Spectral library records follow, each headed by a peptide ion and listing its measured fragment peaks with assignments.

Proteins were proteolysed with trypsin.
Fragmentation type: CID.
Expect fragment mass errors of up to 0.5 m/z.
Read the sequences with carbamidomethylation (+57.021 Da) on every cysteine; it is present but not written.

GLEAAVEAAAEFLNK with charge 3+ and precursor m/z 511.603
170.99,12% "b(2)"
261.07,25% "y(2)"
361.12,14% "y(6)++"
371.16,30% "b(8)++ or b(4)"
374.04,13% "y(3)"
396.43,10% "y(7)++"
397.18,11%
406.73,75% "b(9)++"
407.84,7%
432.16,15% "y(8)++"
433.10,9%
442.21,80% "b(10)++ or b(5)"
466.93,7%
471.97,11%
476.04,13%
476.87,12%
487.42,6%
488.15,11%
491.22,6%
492.82,20%
493.89,35%
494.89,24%
496.82,30% "y(9)++"
497.70,7%
499.20,6%
499.91,53%
500.98,8%
502.84,14%
503.88,9%
505.24,8%
521.10,22% "y(4)"
522.10,9% "y(4) M+1"
541.09,32% "b(6)"
542.14,10% "b(6) M+1"
546.81,8%
572.20,6%
580.29,21% "b(12)++"
581.30,11%
617.17,16% "y(12)++"
617.97,6%
633.13,11% "y(5)-NH3"
636.61,46% "b(13)++"
637.48,11%
650.09,38% "y(5)"
651.07,15% "y(5) M+1"
658.19,17%
659.03,8%
670.12,14% "b(7)"
671.08,6% "b(7) M+1"
672.78,26%
673.68,11%
681.83,100% "y(13)++"
682.76,30%
693.68,11% "b(14)++"
694.62,8%
695.24,7%
704.11,8%
721.11,40% "y(6)"
722.16,17% "y(6) M+1"
741.12,21% "b(8)"
742.14,8% "b(8) M+1"
745.42,8%
792.25,9% "y(7)"
812.11,12% "b(9)"
Chance of being right: 99%

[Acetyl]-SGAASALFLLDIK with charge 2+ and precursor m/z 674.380
260.14,15% "y(2)"
329.05,14% "b(4)"
375.07,100% "y(3)"
376.08,21% "y(3) M+1"
417.03,11%
444.36,12%
468.99,24% "b(6)-H2O"
470.07,11%
487.11,11% "b(6)"
488.08,36% "y(4)"
489.18,19%
555.33,10%
574.37,11%
575.41,24%
588.19,10%
600.07,29% "b(7)"
601.20,48% "y(5)"
602.09,14% "y(5) M+1"
603.30,11%
613.06,10%
615.02,11%
621.69,35%
622.52,15%
629.68,22%
631.01,21%
632.02,12%
635.02,23%
639.02,11%
641.50,10%
646.55,16%
647.85,32%
648.76,52%
651.17,11%
652.71,11%
654.13,16%
655.16,11%
656.32,38%
657.13,38%
657.89,48%
658.95,12%
659.83,24%
660.56,27%
662.19,37%
663.84,23%
665.20,42% "parent-H2O++"
666.07,45% "parent-NH3++"
719.99,10%
721.25,12%
747.02,27% "b(8)"
748.18,42% "y(6)"
749.23,28%
838.63,28%
839.28,11%
860.18,42% "b(9)"
861.14,41%
862.25,30%
863.21,27%
933.22,10%
973.19,58% "b(10)"
974.17,65%
975.07,29%
1019.31,15% "y(9)"
1201.14,17%
1202.30,19%
Chance of being right: 99%

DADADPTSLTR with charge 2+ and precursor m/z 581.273
276.02,3% "y(2)"
302.03,3% "b(3)"
372.95,3% "b(4)"
406.50,1%
450.28,2%
469.95,2% "b(5)-H2O"
481.18,2%
487.96,12% "b(5)"
488.89,3% "b(5) M+1"
502.87,3%
505.03,1%
508.98,2%
511.15,2%
516.69,6%
518.32,3%
519.19,2%
520.13,8%
522.88,2%
524.25,3%
527.24,2%
529.00,2%
533.57,2%
539.76,100%
540.89,5%
541.75,4%
544.95,2%
546.00,2%
550.18,2%
553.66,2%
555.40,3%
556.72,1%
557.61,2%
558.69,7%
560.62,3%
561.34,2%
562.90,7%
564.04,8%
564.86,9%
566.02,2%
567.16,3%
567.84,2%
569.07,2%
569.69,1%
570.91,5%
571.80,14%
572.78,14%
573.51,21%
574.34,3%
575.30,2%
634.92,1%
674.17,16% "y(6)"
675.21,5% "y(6) M+1"
676.20,2%
686.65,1%
716.08,2%
758.97,2%
769.79,2%
785.82,7%
786.93,3%
789.15,8% "y(7)"
790.10,2% "y(7) M+1"
806.29,1%
860.18,2%
861.23,1%
Chance of being right: 95%